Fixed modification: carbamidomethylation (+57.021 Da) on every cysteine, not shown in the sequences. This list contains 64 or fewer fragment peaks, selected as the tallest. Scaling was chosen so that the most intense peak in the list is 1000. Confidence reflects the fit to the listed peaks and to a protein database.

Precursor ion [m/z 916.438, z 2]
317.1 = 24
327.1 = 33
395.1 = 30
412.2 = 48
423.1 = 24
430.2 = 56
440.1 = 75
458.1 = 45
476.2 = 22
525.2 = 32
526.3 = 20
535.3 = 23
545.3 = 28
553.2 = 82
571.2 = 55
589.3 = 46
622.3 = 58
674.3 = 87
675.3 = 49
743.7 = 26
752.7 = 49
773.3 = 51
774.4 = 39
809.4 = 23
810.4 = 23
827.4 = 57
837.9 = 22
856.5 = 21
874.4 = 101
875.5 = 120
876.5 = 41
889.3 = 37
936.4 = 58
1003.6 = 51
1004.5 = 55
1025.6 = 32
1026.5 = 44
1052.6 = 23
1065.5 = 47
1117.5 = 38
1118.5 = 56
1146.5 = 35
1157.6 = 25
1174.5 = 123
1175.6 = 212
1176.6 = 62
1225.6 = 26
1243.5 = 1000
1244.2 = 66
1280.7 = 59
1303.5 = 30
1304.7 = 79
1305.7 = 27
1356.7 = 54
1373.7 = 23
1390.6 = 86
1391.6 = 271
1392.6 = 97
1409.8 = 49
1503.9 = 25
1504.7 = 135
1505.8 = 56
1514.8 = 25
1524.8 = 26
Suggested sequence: STSSLIPPIREVEDEC
Conf.: 99%
Mods: only the fixed ones
Chemical formula: C76H126N20O30S
Calculated monoisotopic mass: 1830.8669 Da
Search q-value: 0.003
Neutral mass: 1830.861 Da
Order not fixed by the main ion series: S1-L5, E11-V12, E15-C16
Fragment ions:
317.1 = 24 none
327.1 = 33 none
395.1 = 30 none
412.2 = 48 none
423.1 = 24 y3
430.2 = 56 none
440.1 = 75 none
458.1 = 45 b5-H2O
476.2 = 22 b5
525.2 = 32 y8++
526.3 = 20 none
535.3 = 23 none
545.3 = 28 none
553.2 = 82 none
571.2 = 55 b6-H2O
589.3 = 46 b6
622.3 = 58 y10++
674.3 = 87 none
675.3 = 49 none
743.7 = 26 none
752.7 = 49 none
773.3 = 51 none
774.4 = 39 none
809.4 = 23 none
810.4 = 23 none
827.4 = 57 none
837.9 = 22 none
856.5 = 21 none
874.4 = 101 none
875.5 = 120 none
876.5 = 41 none
889.3 = 37 none
936.4 = 58 y7
1003.6 = 51 none
1004.5 = 55 none
1025.6 = 32 none
1026.5 = 44 none
1052.6 = 23 b10
1065.5 = 47 none
1117.5 = 38 none
1118.5 = 56 none
1146.5 = 35 y9
1157.6 = 25 none
1174.5 = 123 none
1175.6 = 212 none
1176.6 = 62 none
1225.6 = 26 y10-H2O
1243.5 = 1000 y10
1244.2 = 66 none
1280.7 = 59 b12
1303.5 = 30 none
1304.7 = 79 none
1305.7 = 27 none
1356.7 = 54 y11
1373.7 = 23 none
1390.6 = 86 none
1391.6 = 271 b13-H2O
1392.6 = 97 b13-H2O M+1
1409.8 = 49 b13
1503.9 = 25 none
1504.7 = 135 none
1505.8 = 56 none
1514.8 = 25 none
1524.8 = 26 b14

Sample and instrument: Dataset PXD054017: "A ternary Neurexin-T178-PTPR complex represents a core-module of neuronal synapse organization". The study's record names Mus musculus and Rattus norvegicus. Experimental condition: material: brain membrane fraction; treatment: affinity purification with anti-TAFA1; method: Orbitrap Elite, CID top10. Peptides were produced with trypsin as the protease. The spectra were recorded with CID fragmentation. Low-resolution MS/MS; allow 0.5 m/z on fragment masses.